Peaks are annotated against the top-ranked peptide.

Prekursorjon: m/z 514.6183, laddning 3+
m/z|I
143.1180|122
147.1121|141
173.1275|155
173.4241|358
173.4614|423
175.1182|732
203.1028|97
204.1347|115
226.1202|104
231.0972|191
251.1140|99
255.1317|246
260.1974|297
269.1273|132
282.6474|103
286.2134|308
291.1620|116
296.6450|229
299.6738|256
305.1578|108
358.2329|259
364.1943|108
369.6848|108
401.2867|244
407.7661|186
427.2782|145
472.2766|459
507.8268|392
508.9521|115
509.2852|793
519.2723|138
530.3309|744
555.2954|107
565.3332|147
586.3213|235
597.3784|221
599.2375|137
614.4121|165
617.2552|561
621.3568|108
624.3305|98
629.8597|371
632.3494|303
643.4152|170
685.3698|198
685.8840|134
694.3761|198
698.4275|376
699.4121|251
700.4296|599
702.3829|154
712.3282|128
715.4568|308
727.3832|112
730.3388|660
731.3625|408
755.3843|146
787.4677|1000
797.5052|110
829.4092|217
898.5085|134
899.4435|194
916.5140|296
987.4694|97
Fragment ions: [(175.1182, "y1"), (401.2867, "y3"), (530.3309, "y4"), (643.4152, "y5"), (700.4296, "y6"), (787.4677, "y7"), (916.5140, "y8"), (555.2954, "b4"), (755.3843, "b6"), (899.4435, "b8"), (898.5085, "y8-H2O"), (305.1578, "b5-NH3 2+"), (369.6848, "b6-NH3 2+"), (727.3832, "a6"), (508.9521, "prec-NH3 3+")]
Peptide: (ac)-RKNNAESGIELLR (likely); RK(ac)NNAESGIELLR (long shot)
The peaks do not settle the modification site.

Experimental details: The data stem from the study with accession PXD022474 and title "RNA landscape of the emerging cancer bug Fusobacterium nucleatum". The sample was obtained from Fusobacterium nucleatum subsp. nucleatum ATCC 23726. The peptides result from digestion with trypsin. Tandem mass spectra were obtained on Orbitrap Fusion by means of HCD fragmentation.